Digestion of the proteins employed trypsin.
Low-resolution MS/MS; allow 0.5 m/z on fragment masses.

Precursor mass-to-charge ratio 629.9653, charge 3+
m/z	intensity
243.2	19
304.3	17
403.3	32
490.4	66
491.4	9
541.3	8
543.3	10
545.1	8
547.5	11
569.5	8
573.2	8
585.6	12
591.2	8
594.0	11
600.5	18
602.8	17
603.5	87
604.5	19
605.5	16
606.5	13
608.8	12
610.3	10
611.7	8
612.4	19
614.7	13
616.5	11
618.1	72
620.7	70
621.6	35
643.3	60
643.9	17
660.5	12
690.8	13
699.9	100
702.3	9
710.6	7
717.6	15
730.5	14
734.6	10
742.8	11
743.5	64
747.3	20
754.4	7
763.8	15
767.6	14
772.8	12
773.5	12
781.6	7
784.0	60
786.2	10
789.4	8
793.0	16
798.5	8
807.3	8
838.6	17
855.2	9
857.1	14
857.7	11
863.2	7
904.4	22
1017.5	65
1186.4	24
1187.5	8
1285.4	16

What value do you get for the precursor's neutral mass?
With 1.00728 as the proton mass, (m/z − 1.00728) × 3 = 1886.874 Da.

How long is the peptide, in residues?
17 residues.

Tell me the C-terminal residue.
Arginine, i.e. R.

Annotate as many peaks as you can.
304.3 is y2 | 403.3 is y3 | 490.4 is y4 | 603.5 is y5 | 702.3 is y6 | 591.2 is b6 | 754.4 is b7 | 1186.4 is b11 | 594.0 is b11++ | 643.3 is b12++ | 699.9 is b13++ | 743.5 is b14++ | 793.0 is b15++ | 857.7 is b16++ | 573.2 is b6-H2O | 734.6 is b14-H2O++ | 784.0 is b15-H2O++ | 491.4 is y4 M+1 | 604.5 is y5 M+1 | 1187.5 is b11 M+1

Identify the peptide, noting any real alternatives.
MPAFGSYTTDDVLSVER (confidence 0.99)